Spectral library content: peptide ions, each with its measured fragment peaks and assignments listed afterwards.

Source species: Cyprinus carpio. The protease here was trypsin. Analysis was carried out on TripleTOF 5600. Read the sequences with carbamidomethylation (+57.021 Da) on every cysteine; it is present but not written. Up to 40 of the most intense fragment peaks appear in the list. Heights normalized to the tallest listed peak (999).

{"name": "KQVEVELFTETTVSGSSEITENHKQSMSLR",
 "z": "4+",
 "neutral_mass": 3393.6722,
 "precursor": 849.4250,
 "mz": [826.467, 1330.657, 1890.888, 593.305, 1100.562, 721.367, 584.333, 1989.961, 713.390, 973.514, 974.534, 1203.613, 986.518, 714.365, 1229.607, 2091.984, 1056.580, 1803.874, 1330.670, 1074.581, 231.102, 1659.807, 120.081, 343.121, 314.137, 175.117, 973.570, 525.230, 615.305, 1101.553, 704.322, 1097.023, 2422.131, 987.540, 685.357, 1443.736, 1443.720, 594.284, 344.198, 375.238],
 "intensity": [999, 992, 890, 599, 573, 570, 468, 402, 347, 321, 320, 316, 301, 278, 260, 258, 256, 253, 250, 247, 245, 230, 214, 213, 189, 172, 170, 164, 157, 154, 152, 150, 139, 129, 128, 128, 127, 127, 126, 126],
 "assignment": ["b7", "y11", "y17", "y5", "y9", "y6", "b5", "y18", "b6", "", "", "b10", "y8", "", "y10", "", "b9-H2O", "y16", "", "b9", "", "y14", "b2-H2O++", "", "", "y1", "", "", "y10++", "", "", "", "y22", "", "", "y12", "", "", "", "y3"]}
Est. probability: 99%

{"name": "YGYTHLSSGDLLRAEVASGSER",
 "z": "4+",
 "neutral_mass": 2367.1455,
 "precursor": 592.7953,
 "mz": [136.077, 817.417, 730.376, 873.951, 129.103, 535.241, 905.426, 1287.710, 572.281, 874.465, 175.117, 397.200, 110.078, 735.717, 773.902, 877.427, 221.088, 245.102, 859.341, 193.093, 369.245, 448.217, 451.231, 476.230, 584.282, 606.279, 688.340, 767.507, 881.956, 884.427, 1081.480, 301.122, 554.242, 922.545, 1014.536, 861.381, 143.082, 156.077, 173.132, 187.148],
 "intensity": [999, 945, 639, 525, 474, 405, 297, 291, 285, 285, 234, 234, 228, 228, 228, 220, 180, 177, 177, 171, 171, 171, 171, 171, 171, 171, 171, 171, 171, 171, 171, 120, 120, 120, 120, 117, 114, 114, 114, 114],
 "assignment": ["imm(Y)", "y16++", "y14++", "y17++", "", "y5", "y9", "y12", "", "", "y1", "", "", "", "y15++", "", "b2", "", "", "", "", "y4", "", "", "", "y6", "y7-NH3", "", "b16++", "", "b10", "", "", "", "", "", "", "", "", ""]}
Est. probability: 99%

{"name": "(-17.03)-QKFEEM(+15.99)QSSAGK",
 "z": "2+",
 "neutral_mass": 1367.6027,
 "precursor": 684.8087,
 "mz": [1563.753, 652.812, 240.136, 369.196, 660.332, 1065.477, 129.102, 861.409, 936.485, 575.303, 1129.469, 789.369, 853.376, 577.301, 724.326, 449.226, 918.418, 387.208, 275.171, 453.209, 675.805, 728.329, 516.248, 204.132, 1822.879, 559.277, 645.273, 498.225, 535.699, 947.466, 982.389, 1450.717, 362.208, 370.162, 488.240, 388.196, 900.399, 1076.467, 1222.520, 964.380],
 "intensity": [999, 653, 554, 506, 427, 391, 391, 352, 350, 348, 320, 317, 312, 301, 287, 253, 239, 224, 222, 206, 190, 190, 180, 174, 174, 158, 158, 142, 142, 142, 136, 134, 127, 127, 127, 111, 111, 111, 111, 99],
 "assignment": ["", "p-CH4SO++", "b2", "b3-H2O", "y7-CH4SO", "", "y1-H2O", "", "", "", "y10", "", "y8", "y6", "y7", "", "y9-CH4SO", "b3", "y3", "", "p-H2O++", "b6-CH4SO", "b4", "y2", "", "y6-H2O", "", "b4-H2O", "", "", "", "", "y4", "", "", "", "", "", "b11", ""]}
Est. probability: 99%

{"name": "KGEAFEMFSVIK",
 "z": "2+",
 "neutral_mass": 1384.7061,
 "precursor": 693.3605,
 "mz": [129.100, 848.393, 1159.509, 1000.501, 739.392, 1257.637, 532.275, 1126.533, 213.087, 742.328, 1027.438, 340.151, 780.416, 120.083, 244.162, 276.138, 226.152, 1009.438, 716.415, 463.202, 853.434, 947.440, 1192.618, 270.108, 297.169, 355.189, 662.294, 721.348, 759.381, 781.402, 801.393, 929.449, 999.485, 1064.517, 1108.514, 1200.594, 512.240, 545.245, 942.495, 573.253],
 "intensity": [999, 902, 810, 798, 752, 712, 664, 656, 608, 603, 603, 598, 586, 500, 500, 495, 489, 489, 405, 402, 402, 402, 396, 391, 391, 391, 391, 391, 391, 391, 391, 391, 391, 391, 391, 391, 304, 304, 304, 299],
 "assignment": ["y1-H2O", "", "", "y8", "", "y11", "", "b10", "", "", "b9", "", "", "imm(F)", "", "", "", "b9-H2O", "", "", "y7", "", "", "", "", "", "", "", "", "", "", "", "", "", "b10-H2O", "y10", "", "", "", ""]}
Est. probability: 99%